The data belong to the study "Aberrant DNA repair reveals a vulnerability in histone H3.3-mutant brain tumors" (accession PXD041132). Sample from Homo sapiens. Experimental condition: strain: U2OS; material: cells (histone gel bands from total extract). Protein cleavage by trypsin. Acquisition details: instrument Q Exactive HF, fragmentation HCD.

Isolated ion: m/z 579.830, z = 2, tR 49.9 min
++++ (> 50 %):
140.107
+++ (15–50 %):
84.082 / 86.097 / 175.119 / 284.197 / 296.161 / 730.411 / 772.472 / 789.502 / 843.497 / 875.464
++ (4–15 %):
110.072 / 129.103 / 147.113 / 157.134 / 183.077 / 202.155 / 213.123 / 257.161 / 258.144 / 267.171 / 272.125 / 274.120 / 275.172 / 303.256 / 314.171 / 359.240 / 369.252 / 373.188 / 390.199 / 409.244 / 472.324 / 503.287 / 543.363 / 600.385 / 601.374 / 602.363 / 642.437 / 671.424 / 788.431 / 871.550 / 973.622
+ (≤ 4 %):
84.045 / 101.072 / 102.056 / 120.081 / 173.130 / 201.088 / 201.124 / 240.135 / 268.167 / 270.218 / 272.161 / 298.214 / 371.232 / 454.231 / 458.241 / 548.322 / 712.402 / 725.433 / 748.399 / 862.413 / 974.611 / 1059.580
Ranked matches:
1. VK(prop)SWVIDQK [90%]
PTMs: propionylation on K2; Molecular formula: C54H87N13O15; Cleavages seen: 7 of 8; Source protein: Obg-like ATPase 1 (OLA1, Q9NTK5); Protein positions: 189-197; Neutral mass: 1157.645 Da
Annotation: 84.05: imm. Q-NH3, 84.08: imm. K-NH3, 86.10: imm. L/I, 101.07: imm. Q, 129.10: y1-H2O, 147.11: y1, 257.16: y2-H2O, 258.14: y2-NH3, 267.17: b2-NH3, 275.17: y2, 284.20: b2, 371.23: b3, 373.19: int SWV, 390.20: y3, 458.24: int K(prop)SW, 503.29: y4, 788.43: y6, 875.46: y7, 1059.58: y8